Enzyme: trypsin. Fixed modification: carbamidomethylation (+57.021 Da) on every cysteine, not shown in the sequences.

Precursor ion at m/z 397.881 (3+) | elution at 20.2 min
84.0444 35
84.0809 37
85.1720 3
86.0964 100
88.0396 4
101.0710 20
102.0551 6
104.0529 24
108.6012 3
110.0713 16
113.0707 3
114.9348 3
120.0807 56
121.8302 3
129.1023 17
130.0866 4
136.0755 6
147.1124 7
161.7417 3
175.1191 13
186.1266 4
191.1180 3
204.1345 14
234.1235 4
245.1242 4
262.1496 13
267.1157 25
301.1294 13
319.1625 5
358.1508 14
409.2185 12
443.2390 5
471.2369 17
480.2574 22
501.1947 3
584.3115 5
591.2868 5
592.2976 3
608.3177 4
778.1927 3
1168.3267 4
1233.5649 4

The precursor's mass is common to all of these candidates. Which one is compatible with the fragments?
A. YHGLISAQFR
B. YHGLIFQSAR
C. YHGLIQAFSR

C
Matched b and y ions by option: 6 for A, 6 for B and 9 for C.

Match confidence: very high
Ions assigned:
y1: 175.12
y2: 262.15
y3: 409.22
y4: 480.26
y5: 608.32
b2: 301.13
b3: 358.15
b4: 471.24
b5: 584.31
y2-NH3: 245.12
y5-NH3: 591.29
a4: 443.24
Imm-Q-NH3: 84.04
Imm-L/I: 86.10
Imm-Q: 101.07
Imm-H: 110.07
Imm-F: 120.08
Imm-Y: 136.08